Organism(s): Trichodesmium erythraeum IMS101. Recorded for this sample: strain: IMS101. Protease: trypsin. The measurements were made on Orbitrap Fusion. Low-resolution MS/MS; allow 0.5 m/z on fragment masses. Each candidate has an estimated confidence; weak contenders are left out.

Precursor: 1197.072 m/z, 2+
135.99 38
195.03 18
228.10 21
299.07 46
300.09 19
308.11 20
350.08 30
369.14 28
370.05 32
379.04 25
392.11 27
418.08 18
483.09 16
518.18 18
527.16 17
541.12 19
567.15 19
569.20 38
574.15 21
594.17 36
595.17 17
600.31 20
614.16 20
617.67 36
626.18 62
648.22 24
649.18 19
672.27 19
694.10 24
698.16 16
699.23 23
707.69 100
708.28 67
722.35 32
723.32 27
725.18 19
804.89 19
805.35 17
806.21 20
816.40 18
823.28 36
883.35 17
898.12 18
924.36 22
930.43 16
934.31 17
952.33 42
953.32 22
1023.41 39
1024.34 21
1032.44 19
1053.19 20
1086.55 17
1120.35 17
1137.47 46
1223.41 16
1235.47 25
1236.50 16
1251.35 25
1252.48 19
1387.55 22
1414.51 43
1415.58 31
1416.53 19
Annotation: 195.03: b2; 308.11: b3; 594.17: b6; 722.35: b8; 823.28: b9; 952.33: b10; 1023.41: b11; 1137.47: b12; 569.20: b12^2+; 1251.35: b13; 626.18: b13^2+; 1414.51: b14; 707.69: b14^2+; 392.11: b4-NH3; 805.35: b9-H2O; 806.21: b9-NH3; 934.31: b10-H2O; 1120.35: b12-NH3; 924.36: a10; 135.99: Y immonium; 595.17: b6 M+1; 953.32: b10 M+1; 1024.34: b11 M+1; 1252.48: b13 M+1; 1415.58: b14 M+1
Proposed peptides:
1. HGITGQGATEANNYIDYAINALS - 90%
Monoisotopic mass: 2392.1295 Da
Residues the ladder does not order: H1-G2, T4-Q6, G7-A8, I15-S23